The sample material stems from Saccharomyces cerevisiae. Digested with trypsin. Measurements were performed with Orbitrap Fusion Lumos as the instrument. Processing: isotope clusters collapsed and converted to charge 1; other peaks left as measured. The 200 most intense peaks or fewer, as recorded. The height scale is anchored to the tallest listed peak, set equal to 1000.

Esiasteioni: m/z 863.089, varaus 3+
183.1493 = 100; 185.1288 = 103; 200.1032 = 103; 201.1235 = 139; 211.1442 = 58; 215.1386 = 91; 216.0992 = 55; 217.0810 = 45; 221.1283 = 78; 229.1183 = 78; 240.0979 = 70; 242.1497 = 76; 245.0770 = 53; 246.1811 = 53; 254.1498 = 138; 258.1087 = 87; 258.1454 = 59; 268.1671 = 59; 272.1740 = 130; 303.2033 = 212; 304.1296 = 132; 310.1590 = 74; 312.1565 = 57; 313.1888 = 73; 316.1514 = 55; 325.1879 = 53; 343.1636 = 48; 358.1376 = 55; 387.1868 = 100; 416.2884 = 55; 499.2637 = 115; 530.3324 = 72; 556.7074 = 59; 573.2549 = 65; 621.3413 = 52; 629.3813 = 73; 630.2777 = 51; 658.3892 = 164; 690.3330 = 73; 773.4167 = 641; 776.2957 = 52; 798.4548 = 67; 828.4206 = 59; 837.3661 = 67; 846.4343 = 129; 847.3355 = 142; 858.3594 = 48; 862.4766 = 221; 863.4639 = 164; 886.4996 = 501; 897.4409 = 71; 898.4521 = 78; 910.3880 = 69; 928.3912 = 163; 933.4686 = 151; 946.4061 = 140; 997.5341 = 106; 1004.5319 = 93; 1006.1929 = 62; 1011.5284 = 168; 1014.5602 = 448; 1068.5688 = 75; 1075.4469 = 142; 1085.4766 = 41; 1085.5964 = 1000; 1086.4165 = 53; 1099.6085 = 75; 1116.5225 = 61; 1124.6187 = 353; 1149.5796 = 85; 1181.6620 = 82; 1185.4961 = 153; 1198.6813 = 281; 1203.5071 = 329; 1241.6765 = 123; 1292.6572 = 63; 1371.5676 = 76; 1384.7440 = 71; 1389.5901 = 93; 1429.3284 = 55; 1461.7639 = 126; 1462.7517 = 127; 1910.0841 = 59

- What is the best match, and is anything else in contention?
  ATVDDETDVEQWLAQIDQNIGVK
Match confidence: 0.99
Other contenders: -

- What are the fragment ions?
  - int LA, 185.1288
- int AQ, 200.1032
- int TV, 201.1235
- int TD, 217.0810
- int VE, 229.1183
- int EQ-H2O, 240.0979
- int QI, 242.1497
- int DE, 245.0770
- y2, 246.1811
- b3-H2O, 254.1498
- int EQ, 258.1087
- y3, 303.2033
- int LAQ, 313.1888
- int TVD, 316.1514
- int DQN, 358.1376
- b4, 387.1868
- y4, 416.2884
- y9-NH3²⁺, 499.2637
- y5, 530.3324
- y6, 658.3892
- y7, 773.4167
- b8, 847.3355
- y8, 886.4996
- b9-H2O, 928.3912
- b9, 946.4061
- y9-NH3, 997.5341
- y9, 1014.5602
- y10-NH3, 1068.5688
- b10, 1075.4469
- y10, 1085.5964
- y11-NH3, 1181.6620
- b11-H2O, 1185.4961
- y11, 1198.6813
- b11, 1203.5071
- b12-H2O, 1371.5676
- y12, 1384.7440
- b12, 1389.5901

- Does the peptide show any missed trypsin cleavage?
  Count: 0.

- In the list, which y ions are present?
  y2, y3, y4, y5, y6, y7, y8, y9, y10, y11 and y12.